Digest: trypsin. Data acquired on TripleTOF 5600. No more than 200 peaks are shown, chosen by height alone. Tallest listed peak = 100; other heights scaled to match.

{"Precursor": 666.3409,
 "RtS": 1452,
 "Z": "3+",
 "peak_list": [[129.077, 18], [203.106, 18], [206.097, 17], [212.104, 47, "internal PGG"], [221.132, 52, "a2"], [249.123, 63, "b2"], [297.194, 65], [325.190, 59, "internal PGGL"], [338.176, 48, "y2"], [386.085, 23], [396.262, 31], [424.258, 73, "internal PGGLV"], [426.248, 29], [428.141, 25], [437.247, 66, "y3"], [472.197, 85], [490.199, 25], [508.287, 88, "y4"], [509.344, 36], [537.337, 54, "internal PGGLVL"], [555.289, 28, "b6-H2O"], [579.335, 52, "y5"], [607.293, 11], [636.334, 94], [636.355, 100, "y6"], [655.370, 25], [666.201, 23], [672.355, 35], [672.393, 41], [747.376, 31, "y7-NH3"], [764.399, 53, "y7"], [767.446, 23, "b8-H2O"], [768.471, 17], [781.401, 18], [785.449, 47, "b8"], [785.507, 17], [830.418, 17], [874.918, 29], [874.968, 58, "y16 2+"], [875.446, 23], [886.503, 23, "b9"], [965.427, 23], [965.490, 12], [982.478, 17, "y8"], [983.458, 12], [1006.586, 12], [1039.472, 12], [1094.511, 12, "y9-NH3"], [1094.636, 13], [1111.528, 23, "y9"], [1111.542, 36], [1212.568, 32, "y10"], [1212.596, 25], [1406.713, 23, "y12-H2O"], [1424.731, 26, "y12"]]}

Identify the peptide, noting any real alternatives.
FTPGGLVLTEW(diox)QGAAVYR (highly likely)

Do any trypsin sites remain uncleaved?
Missed cleavages: none.